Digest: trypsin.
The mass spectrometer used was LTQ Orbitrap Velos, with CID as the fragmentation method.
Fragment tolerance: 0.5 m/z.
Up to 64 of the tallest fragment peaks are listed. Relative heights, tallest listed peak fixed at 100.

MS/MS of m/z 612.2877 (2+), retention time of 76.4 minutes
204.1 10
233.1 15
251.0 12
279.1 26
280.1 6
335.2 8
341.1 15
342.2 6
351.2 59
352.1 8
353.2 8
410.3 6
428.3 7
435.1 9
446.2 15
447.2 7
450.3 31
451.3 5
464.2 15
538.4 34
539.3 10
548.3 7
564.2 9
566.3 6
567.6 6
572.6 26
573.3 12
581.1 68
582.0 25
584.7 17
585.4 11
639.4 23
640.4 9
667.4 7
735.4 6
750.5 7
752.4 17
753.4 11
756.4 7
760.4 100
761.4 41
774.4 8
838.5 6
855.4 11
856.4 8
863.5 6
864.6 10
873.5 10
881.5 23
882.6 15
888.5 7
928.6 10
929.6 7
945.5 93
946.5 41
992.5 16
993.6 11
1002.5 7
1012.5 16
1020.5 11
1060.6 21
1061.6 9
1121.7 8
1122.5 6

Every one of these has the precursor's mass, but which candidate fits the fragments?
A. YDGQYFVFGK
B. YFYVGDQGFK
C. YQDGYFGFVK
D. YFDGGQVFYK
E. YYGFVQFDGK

The answer is YDGQYFVFGK, option A.

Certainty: near certain
Ions assigned:
  204.1 y2
  251.0 a2
  279.1 b2
  351.2 y3
  352.1 y3 isotope
  446.2 b4-H2O
  450.3 y4
  451.3 y4 isotope
  464.2 b4
  756.4 b6-H2O
  760.4 y6
  761.4 y6 isotope
  774.4 b6
  855.4 b7-H2O
  856.4 b7-H2O isotope
  873.5 b7
  888.5 y7
  945.5 y8
  946.5 y8 isotope
  1002.5 b8-H2O
  1020.5 b8
  1060.6 y9
  1061.6 y9 isotope